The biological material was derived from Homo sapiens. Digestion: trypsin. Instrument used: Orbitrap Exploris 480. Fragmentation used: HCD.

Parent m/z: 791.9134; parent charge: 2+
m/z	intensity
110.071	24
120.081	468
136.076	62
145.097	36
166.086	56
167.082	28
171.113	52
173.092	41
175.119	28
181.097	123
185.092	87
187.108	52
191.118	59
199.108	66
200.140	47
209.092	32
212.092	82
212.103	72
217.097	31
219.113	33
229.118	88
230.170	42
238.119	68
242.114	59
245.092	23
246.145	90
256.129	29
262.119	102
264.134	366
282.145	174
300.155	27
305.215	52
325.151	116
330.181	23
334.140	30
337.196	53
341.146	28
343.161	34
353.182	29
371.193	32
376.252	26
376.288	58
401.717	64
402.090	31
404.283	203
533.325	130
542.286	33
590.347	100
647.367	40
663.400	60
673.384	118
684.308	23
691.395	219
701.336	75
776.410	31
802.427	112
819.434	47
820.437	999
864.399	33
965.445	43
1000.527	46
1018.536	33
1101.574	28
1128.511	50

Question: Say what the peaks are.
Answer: 246.145 y_2 | 404.283 b_1 | 533.325 b_2 | 590.347 b_3 | 691.395 b_4 | 820.437 b_5 | 1018.536 b_7 | 229.118 y_2-NH3 | 673.384 b_4-H2O | 802.427 b_5-H2O | 1000.527 b_7-H2O | 1101.574 b_8-H2O | 376.288 a_1 | 663.400 a_4 | 145.097 internal-TA-CO | 171.113 internal-PT-CO | 173.092 internal-TA | 181.097 internal-PT-H2O | 191.118 internal-AF-CO | 199.108 internal-PT | 219.113 internal-AF | 262.119 internal-FN | 282.145 internal-PTT-H2O | 300.155 internal-PTT | 371.193 internal-PTTA | 120.081 imm F | 305.215 whole tag

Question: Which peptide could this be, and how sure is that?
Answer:
- [TMTpro]-VEGTEPTTAFNL (prob. 0.99)

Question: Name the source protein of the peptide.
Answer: Nucleolin (NCL, P19338), residues 298 to 309.

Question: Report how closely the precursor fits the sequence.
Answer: Theoretical m/z 791.9178; mass error -5.6 ppm.